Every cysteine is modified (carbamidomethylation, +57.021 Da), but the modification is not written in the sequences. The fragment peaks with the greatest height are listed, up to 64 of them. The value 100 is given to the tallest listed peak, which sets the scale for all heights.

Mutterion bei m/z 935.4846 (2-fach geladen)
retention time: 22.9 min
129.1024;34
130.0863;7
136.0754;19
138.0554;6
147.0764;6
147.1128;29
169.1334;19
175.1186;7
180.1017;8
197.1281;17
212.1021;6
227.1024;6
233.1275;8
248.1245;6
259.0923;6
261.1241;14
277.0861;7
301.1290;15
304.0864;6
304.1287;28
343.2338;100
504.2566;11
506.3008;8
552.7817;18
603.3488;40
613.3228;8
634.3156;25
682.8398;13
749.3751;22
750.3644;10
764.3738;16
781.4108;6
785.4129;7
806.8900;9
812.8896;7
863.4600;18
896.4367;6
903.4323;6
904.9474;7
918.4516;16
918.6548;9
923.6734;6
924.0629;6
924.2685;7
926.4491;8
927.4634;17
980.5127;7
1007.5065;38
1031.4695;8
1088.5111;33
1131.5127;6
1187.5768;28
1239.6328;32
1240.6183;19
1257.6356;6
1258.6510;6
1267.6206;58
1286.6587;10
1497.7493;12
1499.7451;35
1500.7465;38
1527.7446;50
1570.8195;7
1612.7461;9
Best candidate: YHGVRPAPEPYPYPVK
Match confidence: 0.99
Formula: C90H128N22O22 | Monoisotopic mass: 1868.9574 Da | Precursor mass error: -1.4 ppm | Intensity explained: 66% | Backbone bonds with an ion: 10 of 15 | Precursor neutral mass: 1868.955 Da | Order not fixed by the main ion series: Y1-H2, G3-R5, P6-A7, P8-E9
Peaks accounted for: 147.1128 -> y_1; 343.2338 -> y_3; 506.3008 -> y_4; 603.3488 -> y_5; 863.4600 -> y_7; 301.1290 -> b_2; 613.3228 -> b_5; 781.4108 -> b_7; 1007.5065 -> b_9; 504.2566 -> b_9 2+; 552.7817 -> b_10 2+; 1267.6206 -> b_11; 634.3156 -> b_11 2+; 682.8398 -> b_12 2+; 1527.7446 -> b_13; 764.3738 -> b_13 2+; 812.8896 -> b_14 2+; 129.1024 -> y_1-H2O; 130.0863 -> y_1-NH3; 1239.6328 -> y_11-H2O; 1240.6183 -> y_11-NH3; 1499.7451 -> a_13; 169.1334 -> internal-PV-CO; 197.1281 -> internal-PV; 227.1024 -> internal-PE; 233.1275 -> internal-PY-CO; 261.1241 -> internal-PY; 136.0754 -> imm(Y); 1500.7465 -> a_13 isotope

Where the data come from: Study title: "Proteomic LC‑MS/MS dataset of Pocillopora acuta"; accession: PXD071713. Organism of origin: Pocillopora acuta. Experimental condition: material: whole larvae (pool of 10); time: planula larva. The proteins had been digested by trypsin. Instrument: Q Exactive HF, HCD.